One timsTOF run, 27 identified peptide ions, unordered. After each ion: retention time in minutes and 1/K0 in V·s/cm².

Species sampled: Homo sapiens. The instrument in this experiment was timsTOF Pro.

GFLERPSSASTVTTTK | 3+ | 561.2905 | 36.3 min | 0.790
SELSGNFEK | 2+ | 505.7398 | 28.5 min | 0.827
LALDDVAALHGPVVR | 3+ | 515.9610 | 64.5 min | 0.852
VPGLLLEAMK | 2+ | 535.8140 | 68.8 min | 0.859
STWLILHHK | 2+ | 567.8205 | 33.8 min | 0.906
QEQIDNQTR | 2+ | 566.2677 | 12.3 min | 0.868
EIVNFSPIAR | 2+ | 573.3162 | 58.3 min | 0.877
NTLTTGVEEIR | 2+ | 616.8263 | 43.5 min | 0.921
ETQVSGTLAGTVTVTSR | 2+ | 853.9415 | 48.5 min | 1.084
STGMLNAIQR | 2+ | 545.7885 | 40.2 min | 0.863
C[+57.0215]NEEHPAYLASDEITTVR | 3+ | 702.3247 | 48.1 min | 0.893
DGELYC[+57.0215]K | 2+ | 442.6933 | 20.6 min | 0.788
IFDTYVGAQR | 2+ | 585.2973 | 45.6 min | 0.905
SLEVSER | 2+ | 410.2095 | 19.9 min | 0.772
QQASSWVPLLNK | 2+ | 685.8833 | 64.5 min | 0.992
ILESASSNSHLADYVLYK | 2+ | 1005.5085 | 59.1 min | 1.192
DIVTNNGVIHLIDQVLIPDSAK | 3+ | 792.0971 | 103.7 min | 0.891
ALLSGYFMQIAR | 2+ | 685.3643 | 80.9 min | 0.979
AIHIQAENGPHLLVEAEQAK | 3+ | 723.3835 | 51.8 min | 0.994
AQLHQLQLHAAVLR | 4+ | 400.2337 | 42.4 min | 0.776
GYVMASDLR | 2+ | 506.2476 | 39.8 min | 0.861
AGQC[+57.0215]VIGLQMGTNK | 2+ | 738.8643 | 48.0 min | 0.985
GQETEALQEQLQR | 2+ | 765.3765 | 41.4 min | 0.997
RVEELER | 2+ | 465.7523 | 20.8 min | 0.826
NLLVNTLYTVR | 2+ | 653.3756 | 69.0 min | 0.976
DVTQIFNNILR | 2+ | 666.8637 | 92.2 min | 0.936
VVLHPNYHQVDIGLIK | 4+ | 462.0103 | 54.5 min | 0.844